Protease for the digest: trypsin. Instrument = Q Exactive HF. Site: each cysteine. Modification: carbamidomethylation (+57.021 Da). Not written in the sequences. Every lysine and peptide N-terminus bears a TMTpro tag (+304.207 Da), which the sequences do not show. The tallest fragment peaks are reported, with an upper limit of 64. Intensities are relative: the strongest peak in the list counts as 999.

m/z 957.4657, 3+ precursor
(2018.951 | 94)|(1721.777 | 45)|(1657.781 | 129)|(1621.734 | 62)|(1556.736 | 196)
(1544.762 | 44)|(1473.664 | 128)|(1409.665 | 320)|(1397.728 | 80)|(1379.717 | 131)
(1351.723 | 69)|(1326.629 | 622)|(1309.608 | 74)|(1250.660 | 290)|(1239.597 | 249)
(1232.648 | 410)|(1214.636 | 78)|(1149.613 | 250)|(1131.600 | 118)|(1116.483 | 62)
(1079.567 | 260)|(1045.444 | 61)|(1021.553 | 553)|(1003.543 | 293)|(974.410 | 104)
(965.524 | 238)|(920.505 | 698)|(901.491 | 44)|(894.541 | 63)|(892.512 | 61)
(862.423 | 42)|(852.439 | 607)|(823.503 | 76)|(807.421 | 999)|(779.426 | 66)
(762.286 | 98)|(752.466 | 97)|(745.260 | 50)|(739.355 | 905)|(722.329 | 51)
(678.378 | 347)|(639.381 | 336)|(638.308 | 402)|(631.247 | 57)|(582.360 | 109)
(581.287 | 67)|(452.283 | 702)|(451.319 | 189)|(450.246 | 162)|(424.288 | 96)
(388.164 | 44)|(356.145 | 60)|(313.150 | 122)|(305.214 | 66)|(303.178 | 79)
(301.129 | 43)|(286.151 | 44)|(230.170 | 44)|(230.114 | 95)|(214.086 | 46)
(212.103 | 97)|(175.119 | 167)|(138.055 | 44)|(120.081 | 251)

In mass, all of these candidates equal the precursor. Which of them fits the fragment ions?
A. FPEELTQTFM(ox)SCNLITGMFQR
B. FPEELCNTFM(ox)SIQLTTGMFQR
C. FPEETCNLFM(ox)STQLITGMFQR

A, namely FPEELTQTFM(ox)SCNLITGMFQR.

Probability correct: 0.99
Ions assigned:
F immonium	120.081
y1	175.119
int(TQ-18)	212.103
int(TQ)	230.114
y2-17	286.151
y2	303.178
intact tag	305.214
int(PEE)	356.145
int(CNL)	388.164
a1	424.288
y3	450.246
b1	452.283
y4	581.287
y5	638.308
b3	678.378
y6-17	722.329
y6	739.355
a4	779.426
b4	807.421
y7	852.439
a5	892.512
b5	920.505
y8	965.524
b6-18	1003.543
b6	1021.553
y9	1079.567
b7-18	1131.600
b7	1149.613
b8-18	1232.648
y10	1239.597
b8	1250.660
y11-17	1309.608
y11	1326.629
b9-18	1379.717
b9	1397.728
y12-64	1409.665
y12	1473.664
b10	1544.762
y13-64	1556.736
y14-64	1657.781
y14	1721.777
b14	2018.951